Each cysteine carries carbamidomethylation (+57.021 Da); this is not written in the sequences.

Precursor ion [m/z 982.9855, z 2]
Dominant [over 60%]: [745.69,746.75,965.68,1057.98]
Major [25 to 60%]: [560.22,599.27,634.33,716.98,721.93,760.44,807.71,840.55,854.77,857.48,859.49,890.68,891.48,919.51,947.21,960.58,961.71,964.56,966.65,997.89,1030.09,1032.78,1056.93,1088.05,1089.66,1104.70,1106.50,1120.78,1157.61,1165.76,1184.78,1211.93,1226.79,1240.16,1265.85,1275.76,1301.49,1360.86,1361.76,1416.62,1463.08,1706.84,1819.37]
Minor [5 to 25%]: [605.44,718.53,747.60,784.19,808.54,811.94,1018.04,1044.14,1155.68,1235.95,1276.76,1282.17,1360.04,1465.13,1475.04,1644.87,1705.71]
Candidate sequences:
* (+43.01)-AELLEFLESQQENMIK | 0.40
Peak annotations: b7+ at 859.49; y5+ at 634.33; b5+ at 599.27; y7+ at 890.68; y9+ at 1106.50; a6+ at 718.53; b14+ at 1705.71

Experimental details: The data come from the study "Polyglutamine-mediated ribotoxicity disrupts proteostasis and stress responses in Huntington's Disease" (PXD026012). Species in the dataset: Homo sapiens and Mus musculus. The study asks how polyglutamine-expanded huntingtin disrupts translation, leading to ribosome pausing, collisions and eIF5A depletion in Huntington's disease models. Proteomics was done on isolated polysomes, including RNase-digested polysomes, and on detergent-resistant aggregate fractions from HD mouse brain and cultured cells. The sample: method: CID, ion trap MS/MS peak list (MaxQuant). The digesting enzyme was trypsin. Expect fragment mass errors of up to 0.5 m/z.